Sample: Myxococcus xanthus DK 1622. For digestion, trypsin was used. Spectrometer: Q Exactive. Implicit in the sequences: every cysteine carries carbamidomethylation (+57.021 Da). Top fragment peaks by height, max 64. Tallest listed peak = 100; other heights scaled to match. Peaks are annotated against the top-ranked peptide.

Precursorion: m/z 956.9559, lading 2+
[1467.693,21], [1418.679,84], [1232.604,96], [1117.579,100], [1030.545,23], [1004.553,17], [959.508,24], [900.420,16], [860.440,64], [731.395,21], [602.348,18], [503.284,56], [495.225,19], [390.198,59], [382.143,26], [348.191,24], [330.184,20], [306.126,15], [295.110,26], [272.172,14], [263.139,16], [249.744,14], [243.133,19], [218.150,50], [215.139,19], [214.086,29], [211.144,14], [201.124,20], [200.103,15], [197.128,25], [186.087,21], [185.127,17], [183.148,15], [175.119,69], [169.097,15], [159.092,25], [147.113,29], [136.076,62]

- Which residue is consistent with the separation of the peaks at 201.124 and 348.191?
  A difference of 147.067 is observed; it matches phenylalanine (F), residue mass 147.068.

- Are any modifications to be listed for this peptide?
  Yes, list oxidation on M4.

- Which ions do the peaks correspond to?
  147.113 → y1 +K
218.150 → y2 +A
390.198 → y4 +GD
503.284 → y5 +L
602.348 → y6 +V
731.395 → y7 +E
860.440 → y8 +E
959.508 → y9 +V
1030.545 → y10 +A
1117.579 → y11 +S
1232.604 → y12 +D
1418.679 → y13 +W
900.420 → y16++ +SFM[+15.9949]
201.124 → b2 +IS
348.191 → b3 +F
495.225 → b4 +M[+15.9949]
330.184 → b3-H2O
295.110 → int(FM[+15.9949])
382.143 → int(SFM[+15.9949])
159.092 → immonium W

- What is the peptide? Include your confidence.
  ISFM[+15.9949]WDSAVEEVLGDAK
Confidence: high, 99%

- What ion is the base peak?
  m/z 1117.579 is identified as y11, representing the last 11 residues (SAVEEVLGDAK), charge 1+.

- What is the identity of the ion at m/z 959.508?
  Peak m/z 959.508 -> y9: the last 9 residues (VEEVLGDAK), charge 1+.